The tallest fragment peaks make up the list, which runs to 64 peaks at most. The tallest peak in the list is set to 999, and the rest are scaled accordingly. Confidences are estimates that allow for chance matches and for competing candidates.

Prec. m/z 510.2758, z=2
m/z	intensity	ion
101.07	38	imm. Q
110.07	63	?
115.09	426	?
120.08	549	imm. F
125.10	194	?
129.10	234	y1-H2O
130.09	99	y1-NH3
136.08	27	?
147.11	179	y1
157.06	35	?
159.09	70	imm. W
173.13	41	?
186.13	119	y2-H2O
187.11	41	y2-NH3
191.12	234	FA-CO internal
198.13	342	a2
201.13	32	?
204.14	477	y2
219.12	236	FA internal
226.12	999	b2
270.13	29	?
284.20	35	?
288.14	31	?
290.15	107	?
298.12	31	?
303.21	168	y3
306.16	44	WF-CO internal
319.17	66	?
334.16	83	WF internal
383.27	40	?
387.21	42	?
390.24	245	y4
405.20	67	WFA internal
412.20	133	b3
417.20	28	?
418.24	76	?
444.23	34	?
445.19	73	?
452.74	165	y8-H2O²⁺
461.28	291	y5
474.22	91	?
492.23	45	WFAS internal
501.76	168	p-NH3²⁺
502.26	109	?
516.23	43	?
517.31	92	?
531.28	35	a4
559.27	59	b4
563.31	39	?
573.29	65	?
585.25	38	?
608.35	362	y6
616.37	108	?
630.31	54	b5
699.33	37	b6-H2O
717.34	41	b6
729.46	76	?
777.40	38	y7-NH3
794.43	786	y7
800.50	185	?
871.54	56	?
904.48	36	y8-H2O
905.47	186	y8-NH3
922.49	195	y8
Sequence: PQWFASVGK
Estimated probability: 99%
Competing matches: n/a
PTMs: none; Calculated monoisotopic mass: 1018.5236 Da; Mass error: +13.2 ppm; Explained intensity: 75%; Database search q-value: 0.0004; Precursor neutral mass: 1018.537 Da; Peptide ends: one end was not made by the enzyme; Stretches of unproven order: none

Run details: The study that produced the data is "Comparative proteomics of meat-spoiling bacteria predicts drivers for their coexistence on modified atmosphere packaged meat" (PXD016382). Sample details: material: bacterial cells; medium: meat simulation medium; time: exponential growth phase. Protease for the digest: trypsin. For these measurements the instrument was Q Exactive HF-X and fragmentation was done by HCD.